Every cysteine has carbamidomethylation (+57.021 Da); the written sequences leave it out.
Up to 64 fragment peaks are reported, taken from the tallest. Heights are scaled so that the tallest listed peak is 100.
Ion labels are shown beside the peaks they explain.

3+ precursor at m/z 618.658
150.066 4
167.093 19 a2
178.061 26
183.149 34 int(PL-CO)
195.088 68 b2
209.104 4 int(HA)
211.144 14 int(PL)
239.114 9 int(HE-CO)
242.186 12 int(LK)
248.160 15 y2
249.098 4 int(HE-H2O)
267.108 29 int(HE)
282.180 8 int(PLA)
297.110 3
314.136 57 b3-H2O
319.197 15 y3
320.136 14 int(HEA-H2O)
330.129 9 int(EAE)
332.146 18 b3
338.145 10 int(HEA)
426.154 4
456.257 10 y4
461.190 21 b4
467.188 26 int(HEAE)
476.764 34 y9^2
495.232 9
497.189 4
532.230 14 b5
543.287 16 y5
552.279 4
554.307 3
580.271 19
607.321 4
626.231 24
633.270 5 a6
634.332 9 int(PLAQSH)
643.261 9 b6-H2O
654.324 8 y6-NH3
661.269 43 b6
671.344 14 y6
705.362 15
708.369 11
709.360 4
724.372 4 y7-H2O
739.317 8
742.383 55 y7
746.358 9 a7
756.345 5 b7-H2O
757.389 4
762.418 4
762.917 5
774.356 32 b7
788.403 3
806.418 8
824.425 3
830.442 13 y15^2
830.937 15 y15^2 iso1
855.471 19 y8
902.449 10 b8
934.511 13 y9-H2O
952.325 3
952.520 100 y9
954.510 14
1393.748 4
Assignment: GHHEAELKPLAQSHATK
Match confidence: probable, 90%
Could also be: GHHEAEIKPLAQSHATK (outside chance, 10%)
Leucine and isoleucine cannot be told apart here.
Modified residues: none; Elemental formula: C80H128N26O25; Calculated mass: 1852.9544 Da; Intensity explained: 81%; Bond coverage: 14 of 16; Measured neutral mass: 1852.952 Da; Order not fixed by the main ion series: G1-H2, T16-K17

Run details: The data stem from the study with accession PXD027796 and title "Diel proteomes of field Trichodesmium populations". The sample: organism: Trichodesmium; material: colonies of mixed morphology; setting: open ocean surface, subtropical Atlantic; extract: SDS protein extract, tryptic digest. enzyme=trypsin. The peptides were measured on Q Exactive HF.